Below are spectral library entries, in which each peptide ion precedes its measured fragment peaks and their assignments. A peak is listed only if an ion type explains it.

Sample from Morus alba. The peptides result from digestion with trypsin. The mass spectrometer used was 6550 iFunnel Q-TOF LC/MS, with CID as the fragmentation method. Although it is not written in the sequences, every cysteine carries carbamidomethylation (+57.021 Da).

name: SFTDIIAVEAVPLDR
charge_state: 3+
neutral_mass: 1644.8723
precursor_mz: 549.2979
peaks:
  60.044: 7  # a1
  72.080: 89  # imm(V)
  86.095: 63  # imm(L/I)
  102.054: 18  # imm(E)
  120.080: 30  # imm(F)
  171.111: 13  # int(AV)
  175.120: 13  # y1
  207.109: 48  # a2
  235.108: 8  # b2
  250.644: 29  # y4(2+)
  284.195: 8  # int(IAV)
  451.182: 18  # b4
  500.281: 100  # y4
  564.266: 10  # b5
  599.347: 12  # y5
  670.394: 14  # y6
  748.380: 11  # b7
  799.431: 10  # y7
Match probability: 99%